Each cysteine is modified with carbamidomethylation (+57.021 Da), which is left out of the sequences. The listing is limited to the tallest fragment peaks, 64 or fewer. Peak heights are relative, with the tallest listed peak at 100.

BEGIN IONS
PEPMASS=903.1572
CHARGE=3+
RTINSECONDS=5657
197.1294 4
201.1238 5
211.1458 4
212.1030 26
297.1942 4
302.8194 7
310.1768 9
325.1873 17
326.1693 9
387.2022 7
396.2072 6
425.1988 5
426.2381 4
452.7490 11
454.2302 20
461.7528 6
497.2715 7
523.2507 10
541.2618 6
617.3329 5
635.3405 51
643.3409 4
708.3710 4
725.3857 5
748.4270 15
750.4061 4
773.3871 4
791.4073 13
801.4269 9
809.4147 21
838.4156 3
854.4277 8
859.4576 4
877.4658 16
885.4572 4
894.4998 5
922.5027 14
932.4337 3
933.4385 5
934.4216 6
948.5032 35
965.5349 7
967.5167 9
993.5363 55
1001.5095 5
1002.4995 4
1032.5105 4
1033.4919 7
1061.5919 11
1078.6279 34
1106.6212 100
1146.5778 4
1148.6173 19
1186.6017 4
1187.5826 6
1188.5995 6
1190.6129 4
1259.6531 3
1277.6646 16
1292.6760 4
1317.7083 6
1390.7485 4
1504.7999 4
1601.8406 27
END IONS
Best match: RISTYSTIAIPNIESIAELPLDYK (very strong)
Modified residues: none
Intensity explained: 81%
Bond coverage: 16 of 23
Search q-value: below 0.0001
From protein: 5'-nucleotidase domain-containing protein 1 (Nt5dc1, Q8C5P5)
Species: Mus musculus
Marked peaks: {"internal-IS": 201.1238, "internal-IP": 211.1458, "internal-PN": 212.1030, "y2": 310.1768, "internal-IPN": 325.1873, "internal-PLD": 326.1693, "b7-H2O^2+": 396.2072, "y3": 425.1988, "b8-H2O^2+": 452.7490, "internal-PNIE": 454.2302, "b8^2+": 461.7528, "b9^2+": 497.2715, "internal-PNIES": 541.2618, "y5-H2O": 617.3329, "y5": 635.3405, "b6": 708.3710, "y6": 748.4270, "b7-H2O": 791.4073, "y14^2+": 801.4269, "b7": 809.4147, "y7-H2O": 859.4576, "y7": 877.4658, "a8": 894.4998, "b8": 922.5027, "y8": 948.5032, "b9": 993.5363, "y9": 1061.5919, "a10": 1078.6279, "b10": 1106.6212, "y10": 1148.6173, "y11-H2O": 1259.6531, "y11": 1277.6646, "b12": 1317.7083, "y12": 1390.7485, "y13": 1504.7999, "y14": 1601.8406}

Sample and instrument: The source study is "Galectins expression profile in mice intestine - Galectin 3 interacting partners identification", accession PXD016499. organism=Mus musculus. The sample: strain: C57BL/6; material: jejunum enterocytes. The enzyme used for digestion was trypsin. Frag. method: HCD.